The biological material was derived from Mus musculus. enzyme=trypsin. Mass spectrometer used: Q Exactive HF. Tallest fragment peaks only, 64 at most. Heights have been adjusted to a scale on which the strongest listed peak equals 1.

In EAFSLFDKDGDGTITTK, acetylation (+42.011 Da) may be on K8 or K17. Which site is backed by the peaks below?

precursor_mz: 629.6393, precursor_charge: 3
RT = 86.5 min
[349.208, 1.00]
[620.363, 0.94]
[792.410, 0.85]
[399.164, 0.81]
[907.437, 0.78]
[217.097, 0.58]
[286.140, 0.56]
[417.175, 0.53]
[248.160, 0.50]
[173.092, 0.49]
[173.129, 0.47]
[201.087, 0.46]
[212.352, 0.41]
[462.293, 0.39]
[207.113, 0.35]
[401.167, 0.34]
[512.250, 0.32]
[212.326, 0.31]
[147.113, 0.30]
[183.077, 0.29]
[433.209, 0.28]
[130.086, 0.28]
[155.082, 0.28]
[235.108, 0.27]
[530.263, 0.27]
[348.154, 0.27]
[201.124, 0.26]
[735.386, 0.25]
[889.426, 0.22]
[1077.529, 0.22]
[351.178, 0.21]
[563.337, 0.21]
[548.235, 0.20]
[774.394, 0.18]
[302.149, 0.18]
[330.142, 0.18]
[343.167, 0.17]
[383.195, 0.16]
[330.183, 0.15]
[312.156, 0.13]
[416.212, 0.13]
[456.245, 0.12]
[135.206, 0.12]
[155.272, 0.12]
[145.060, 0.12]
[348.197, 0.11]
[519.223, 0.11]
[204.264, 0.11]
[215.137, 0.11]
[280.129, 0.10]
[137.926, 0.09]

The site turns out to be K8: EAFSLFDK(+42.01)DGDGTITTK. There is a fit between y3 at 349.208, y6 at 620.363 and y8 at 792.410 and K8, and none between y3 at 349.208, y6 at 620.363 and y8 at 792.410 and K17.

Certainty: confident, 99%
Fragment annotation:
130.09: y1-NH3
147.11: y1
173.09: a2
173.13: internal SL-CO
183.08: b2-H2O
201.09: b2
201.12: internal SL
207.11: internal FS-CO
215.14: internal TI
217.10: internal FS-H2O
235.11: internal FS
248.16: y2
286.14: internal DK(+42.01)
330.14: b3-H2O
348.15: b3
349.21: y3
401.17: internal DK(+42.01)D
417.18: b4-H2O
433.21: internal FDK(+42.01)
462.29: y4
530.26: b5-H2O
548.24: internal FDK(+42.01)D
563.34: y5
620.36: y6
735.39: y7
774.39: y8-H2O
792.41: y8
889.43: y9-H2O
907.44: y9
1077.53: y10